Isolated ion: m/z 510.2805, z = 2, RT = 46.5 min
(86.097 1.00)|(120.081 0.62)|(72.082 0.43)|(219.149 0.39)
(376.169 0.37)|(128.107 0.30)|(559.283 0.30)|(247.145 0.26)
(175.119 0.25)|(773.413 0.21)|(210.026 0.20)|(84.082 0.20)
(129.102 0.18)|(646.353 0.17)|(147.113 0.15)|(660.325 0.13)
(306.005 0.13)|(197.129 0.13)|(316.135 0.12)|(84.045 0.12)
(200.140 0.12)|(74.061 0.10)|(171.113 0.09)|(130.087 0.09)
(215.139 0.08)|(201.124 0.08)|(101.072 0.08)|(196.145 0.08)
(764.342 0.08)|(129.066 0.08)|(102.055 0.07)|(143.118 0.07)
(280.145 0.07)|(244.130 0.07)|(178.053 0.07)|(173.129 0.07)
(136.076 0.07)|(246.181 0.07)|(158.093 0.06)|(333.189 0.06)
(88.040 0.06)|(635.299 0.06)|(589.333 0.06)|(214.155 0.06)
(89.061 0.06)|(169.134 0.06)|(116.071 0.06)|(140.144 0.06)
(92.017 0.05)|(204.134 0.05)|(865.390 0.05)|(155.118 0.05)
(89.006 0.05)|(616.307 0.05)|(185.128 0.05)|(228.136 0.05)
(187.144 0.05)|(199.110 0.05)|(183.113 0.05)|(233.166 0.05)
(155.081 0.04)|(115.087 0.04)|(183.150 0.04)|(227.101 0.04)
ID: VFLTPESAR
ID confidence: confident
Runners-up: none found
Chemical formula: C46H74N12O14 | Theoretical neutral mass: 1018.5447 Da | Error: +1.7 ppm | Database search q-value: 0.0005 | Measured neutral mass: 1018.546 Da
Identified fragments: 72.082 = imm(V), 74.061 = imm(T), 84.045 = imm(E-H2O), 86.097 = imm(L/I), 102.055 = imm(E), 120.081 = imm(F), 158.093 = y1-NH3, 175.119 = y1, 187.144 = int LT-CO, 197.129 = int LT-H2O, 215.139 = int LT, 219.149 = a2, 227.101 = int PE, 247.145 = b2, 280.145 = y5^2+, 333.189 = y3, 559.283 = y5, 660.325 = y6, 773.413 = y7

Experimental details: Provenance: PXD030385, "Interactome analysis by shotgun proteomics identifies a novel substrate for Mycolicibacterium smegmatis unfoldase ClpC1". In terms of species, the sample is from Mycolicibacterium smegmatis MC2 155. Sample details: strain: MC2155; treatment: anti-FLAG co-immunoprecipitation. The peptides result from digestion with trypsin. MS used: Q Exactive.